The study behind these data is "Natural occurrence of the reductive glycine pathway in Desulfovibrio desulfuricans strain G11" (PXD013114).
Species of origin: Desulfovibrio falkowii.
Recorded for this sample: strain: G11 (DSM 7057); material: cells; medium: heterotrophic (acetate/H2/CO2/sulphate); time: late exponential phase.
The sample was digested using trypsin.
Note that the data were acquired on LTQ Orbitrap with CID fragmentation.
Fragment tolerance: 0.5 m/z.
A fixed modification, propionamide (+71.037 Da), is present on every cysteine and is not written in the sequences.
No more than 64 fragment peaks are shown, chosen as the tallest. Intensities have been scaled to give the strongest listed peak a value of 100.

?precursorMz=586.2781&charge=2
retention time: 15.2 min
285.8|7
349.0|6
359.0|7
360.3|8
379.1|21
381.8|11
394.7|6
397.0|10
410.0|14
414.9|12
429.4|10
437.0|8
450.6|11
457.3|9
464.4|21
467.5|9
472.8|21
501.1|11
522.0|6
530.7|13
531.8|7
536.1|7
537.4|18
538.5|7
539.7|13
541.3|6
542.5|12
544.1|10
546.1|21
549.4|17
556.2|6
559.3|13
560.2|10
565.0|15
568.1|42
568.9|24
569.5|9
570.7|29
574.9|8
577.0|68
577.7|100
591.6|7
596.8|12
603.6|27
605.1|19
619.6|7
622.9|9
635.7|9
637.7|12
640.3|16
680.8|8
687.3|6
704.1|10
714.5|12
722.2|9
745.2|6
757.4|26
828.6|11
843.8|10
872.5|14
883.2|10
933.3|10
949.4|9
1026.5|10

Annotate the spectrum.
y_4+ 549.4
y_6+ +AH 757.4
y_7+ +A 828.6
y_8++ +V 464.4
y_9++ +D 522.0
b_7+ 722.2
prec-H2O++ 577.7

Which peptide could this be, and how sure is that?
EDVAAHVCTR (confidence 0.98)

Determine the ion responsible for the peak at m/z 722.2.
m/z 722.2 is assigned as b_7+, that is, the first 7 residues (EDVAAHV), charge 1+.

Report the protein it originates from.
Aspartyl/glutamyl-tRNA(Asn/Gln) amidotransferase subunit C (gatC, A0ABQ0E4C4), residues 68 to 77.

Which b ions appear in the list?
b7.